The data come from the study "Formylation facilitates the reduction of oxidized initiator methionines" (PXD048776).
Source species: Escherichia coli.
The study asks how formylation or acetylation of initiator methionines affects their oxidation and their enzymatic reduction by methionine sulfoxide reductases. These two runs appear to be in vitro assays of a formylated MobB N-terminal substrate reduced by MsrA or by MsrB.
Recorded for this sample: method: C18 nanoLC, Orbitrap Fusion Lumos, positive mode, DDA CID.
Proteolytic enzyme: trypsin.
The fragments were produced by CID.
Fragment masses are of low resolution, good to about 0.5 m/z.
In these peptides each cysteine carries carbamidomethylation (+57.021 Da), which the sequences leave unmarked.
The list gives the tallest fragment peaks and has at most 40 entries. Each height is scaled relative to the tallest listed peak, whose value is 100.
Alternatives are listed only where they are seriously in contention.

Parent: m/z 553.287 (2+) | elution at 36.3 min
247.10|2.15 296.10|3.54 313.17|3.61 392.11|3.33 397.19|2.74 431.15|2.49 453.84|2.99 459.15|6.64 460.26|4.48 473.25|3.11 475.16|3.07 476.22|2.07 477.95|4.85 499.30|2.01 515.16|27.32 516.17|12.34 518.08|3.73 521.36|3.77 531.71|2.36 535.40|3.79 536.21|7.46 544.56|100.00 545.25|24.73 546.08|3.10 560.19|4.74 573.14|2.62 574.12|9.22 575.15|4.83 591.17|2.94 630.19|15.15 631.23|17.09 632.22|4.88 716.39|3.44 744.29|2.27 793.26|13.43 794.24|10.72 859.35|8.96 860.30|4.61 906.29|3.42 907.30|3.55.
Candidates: {"VM(+15.99)DLASGQIR": 0.99}
Calculated mass: 1104.5597 Da
From protein: Tol-Pal system protein TolB (tolB, P0A857)
Specificity: one end was not made by the enzyme
Annotated peaks: {"b_2": 247.10, "y_4": 473.25, "b_4": 475.16, "precursor-H2O++": 544.56, "precursor-NH3++": 545.25, "y_5": 560.19, "y_6": 631.23, "y_6 iso1": 632.22, "y_7": 744.29, "y_8": 859.35, "y_8 iso1": 860.30}